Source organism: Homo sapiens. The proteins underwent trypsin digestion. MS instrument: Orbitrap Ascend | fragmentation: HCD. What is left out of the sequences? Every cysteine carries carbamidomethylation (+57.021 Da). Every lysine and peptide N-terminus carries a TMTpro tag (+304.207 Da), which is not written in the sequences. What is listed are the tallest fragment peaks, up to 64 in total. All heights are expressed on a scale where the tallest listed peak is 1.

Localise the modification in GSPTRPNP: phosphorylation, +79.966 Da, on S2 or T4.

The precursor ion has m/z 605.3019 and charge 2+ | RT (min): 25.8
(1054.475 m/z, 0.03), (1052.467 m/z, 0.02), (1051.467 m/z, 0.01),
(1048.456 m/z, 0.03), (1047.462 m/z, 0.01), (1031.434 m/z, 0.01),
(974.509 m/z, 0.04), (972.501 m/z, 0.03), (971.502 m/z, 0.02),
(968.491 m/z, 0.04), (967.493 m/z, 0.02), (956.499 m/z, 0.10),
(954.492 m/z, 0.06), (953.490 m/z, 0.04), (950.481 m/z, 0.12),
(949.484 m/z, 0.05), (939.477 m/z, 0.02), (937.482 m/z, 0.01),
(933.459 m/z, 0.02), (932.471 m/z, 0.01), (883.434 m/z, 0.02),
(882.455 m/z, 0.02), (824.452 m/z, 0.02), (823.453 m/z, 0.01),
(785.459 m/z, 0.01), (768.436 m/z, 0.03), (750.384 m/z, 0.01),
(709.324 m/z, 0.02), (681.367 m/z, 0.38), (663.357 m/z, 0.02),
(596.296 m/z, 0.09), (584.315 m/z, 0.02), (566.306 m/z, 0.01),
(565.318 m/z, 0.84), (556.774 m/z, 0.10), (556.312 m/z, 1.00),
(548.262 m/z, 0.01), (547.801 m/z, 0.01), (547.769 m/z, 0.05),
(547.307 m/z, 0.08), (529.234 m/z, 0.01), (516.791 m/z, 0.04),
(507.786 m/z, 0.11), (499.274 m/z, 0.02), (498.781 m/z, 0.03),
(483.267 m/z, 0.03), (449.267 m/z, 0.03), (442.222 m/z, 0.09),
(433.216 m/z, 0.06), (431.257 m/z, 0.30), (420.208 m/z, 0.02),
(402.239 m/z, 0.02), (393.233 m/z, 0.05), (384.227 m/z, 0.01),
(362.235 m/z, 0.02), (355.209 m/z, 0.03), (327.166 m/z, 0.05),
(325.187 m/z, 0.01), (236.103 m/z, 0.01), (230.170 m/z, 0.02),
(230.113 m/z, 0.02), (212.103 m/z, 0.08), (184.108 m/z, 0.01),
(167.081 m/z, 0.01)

b2 at 529.234, y5 at 584.315 and y6 at 681.367 can be matched with the modification on S2, but not with it on T4. Modification site S2, peptide GS[Phospho]PTRPNP.

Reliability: confident
Peak identities: 212.103 = y2-H2O, 230.113 = y2, 327.166 = y3, 355.209 = int(PTR), 362.235 = b1, 393.233 = b5-H3PO4++, 431.257 = b2-H3PO4, 433.216 = b5-H2O++, 442.222 = b5++, 483.267 = y4, 498.781 = b7-H3PO4++, 529.234 = b2, 547.769 = b7++, 556.312 = parent-H3PO4++, 566.306 = y5-H2O, 584.315 = y5, 596.296 = parent-H2O++, 663.357 = y6-H2O, 681.367 = y6, 709.324 = b4-H2O, 750.384 = y7-H3PO4, 785.459 = b5-H3PO4, 883.434 = b5